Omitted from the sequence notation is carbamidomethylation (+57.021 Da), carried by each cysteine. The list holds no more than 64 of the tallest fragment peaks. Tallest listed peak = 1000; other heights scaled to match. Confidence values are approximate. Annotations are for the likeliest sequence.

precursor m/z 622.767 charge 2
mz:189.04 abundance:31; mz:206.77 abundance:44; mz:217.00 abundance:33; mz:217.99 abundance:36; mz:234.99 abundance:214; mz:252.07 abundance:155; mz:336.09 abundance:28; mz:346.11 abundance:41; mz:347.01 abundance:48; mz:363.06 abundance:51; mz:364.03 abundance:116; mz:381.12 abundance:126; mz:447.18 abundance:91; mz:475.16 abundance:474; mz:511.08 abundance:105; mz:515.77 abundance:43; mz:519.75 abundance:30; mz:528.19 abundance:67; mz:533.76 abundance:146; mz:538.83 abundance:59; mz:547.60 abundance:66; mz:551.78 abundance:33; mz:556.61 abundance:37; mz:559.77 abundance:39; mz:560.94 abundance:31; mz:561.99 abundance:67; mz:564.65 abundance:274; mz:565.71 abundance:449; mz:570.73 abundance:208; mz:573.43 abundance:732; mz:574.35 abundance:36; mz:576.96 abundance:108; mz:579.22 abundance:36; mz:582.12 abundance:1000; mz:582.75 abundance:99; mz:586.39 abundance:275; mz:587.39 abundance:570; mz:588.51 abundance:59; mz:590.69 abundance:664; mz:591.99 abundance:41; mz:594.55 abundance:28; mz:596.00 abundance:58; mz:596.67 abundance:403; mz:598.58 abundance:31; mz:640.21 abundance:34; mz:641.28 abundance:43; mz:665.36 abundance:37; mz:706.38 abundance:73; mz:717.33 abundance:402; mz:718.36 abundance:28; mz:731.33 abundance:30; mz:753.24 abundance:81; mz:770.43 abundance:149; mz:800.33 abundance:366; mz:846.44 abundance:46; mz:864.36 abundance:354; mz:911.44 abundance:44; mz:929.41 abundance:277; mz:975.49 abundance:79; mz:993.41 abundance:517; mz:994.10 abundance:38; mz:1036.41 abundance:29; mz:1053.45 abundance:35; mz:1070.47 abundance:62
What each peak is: b2-NH3 234.99 | b2 252.07 | b3-H2O 363.06 | b3-NH3 364.03 | b3 381.12 | y4 475.16 | b4-NH3 511.08 | b4 528.19 | y9++ 565.71 | b5 641.28 | y6 717.33 | y6 iso1 718.36 | b6-NH3 753.24 | b6 770.43 | y7-H2O 846.44 | y7 864.36 | y8-H2O 975.49 | y8 993.41 | b9-NH3 1053.45 | b9 1070.47
Sequence: NHEM[Oxidation]LEGNER, 0.99
PTMs: oxidation on M4; Calculated mass: 1243.5251 Da; Explained intensity: 35%; Bond coverage: 7 of 9; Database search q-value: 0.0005; Residues whose order the peaks leave open: G7-E9

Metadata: Species listed for the study: Mus musculus and Rattus norvegicus. Recorded for this sample: method: Orbitrap Elite, nanoLC-MS/MS, CID top-10, positive; genotype: wild type; treatment: affinity purification with anti-GluA1-4 antibody mix. The peptides result from digestion with trypsin. Ion dissociation was performed by CID. Fragment m/z values are accurate only to about 0.5.